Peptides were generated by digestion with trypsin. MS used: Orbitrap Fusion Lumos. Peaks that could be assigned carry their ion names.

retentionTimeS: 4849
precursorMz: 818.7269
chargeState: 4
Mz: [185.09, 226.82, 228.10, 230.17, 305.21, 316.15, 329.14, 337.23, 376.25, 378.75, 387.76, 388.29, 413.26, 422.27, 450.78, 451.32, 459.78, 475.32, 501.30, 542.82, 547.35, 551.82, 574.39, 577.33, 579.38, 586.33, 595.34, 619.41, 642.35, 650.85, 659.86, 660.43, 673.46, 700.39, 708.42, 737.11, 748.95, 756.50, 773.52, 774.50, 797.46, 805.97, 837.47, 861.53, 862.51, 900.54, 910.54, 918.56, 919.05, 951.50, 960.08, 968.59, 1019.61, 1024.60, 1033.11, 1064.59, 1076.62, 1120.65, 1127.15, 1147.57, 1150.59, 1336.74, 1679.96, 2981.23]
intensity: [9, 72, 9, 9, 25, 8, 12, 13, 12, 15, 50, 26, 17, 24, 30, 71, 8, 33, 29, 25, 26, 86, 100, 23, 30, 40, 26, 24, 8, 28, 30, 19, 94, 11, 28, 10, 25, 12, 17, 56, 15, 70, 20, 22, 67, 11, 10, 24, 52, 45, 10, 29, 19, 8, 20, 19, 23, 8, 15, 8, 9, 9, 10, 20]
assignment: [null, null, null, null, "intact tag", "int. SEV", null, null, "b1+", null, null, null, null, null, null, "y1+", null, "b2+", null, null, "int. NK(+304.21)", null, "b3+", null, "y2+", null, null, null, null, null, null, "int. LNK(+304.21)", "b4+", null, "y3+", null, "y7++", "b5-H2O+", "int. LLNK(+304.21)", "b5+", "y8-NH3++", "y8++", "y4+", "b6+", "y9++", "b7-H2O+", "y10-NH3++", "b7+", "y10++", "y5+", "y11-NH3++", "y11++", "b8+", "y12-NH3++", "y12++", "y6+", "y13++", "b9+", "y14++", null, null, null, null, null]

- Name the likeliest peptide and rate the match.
  (+304.21)-AVVVTSGTTSEVLLNK(+304.21)LNEEQK(+304.21)
P(correct): 99%

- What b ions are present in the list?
  b1, b2, b3, b4, b5, b6, b7, b8 and b9.

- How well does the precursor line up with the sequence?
  The calculated value is m/z 818.7287, and the resulting error is -2.2 ppm.

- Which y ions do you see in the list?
  y1, y2, y3, y4, y5, y6, y7, y8, y9, y10, y11, y12, y13 and y14.

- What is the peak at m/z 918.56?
  At m/z 918.56: b7+, corresponding to the first 7 residues (AVVVTSG), charge 1+.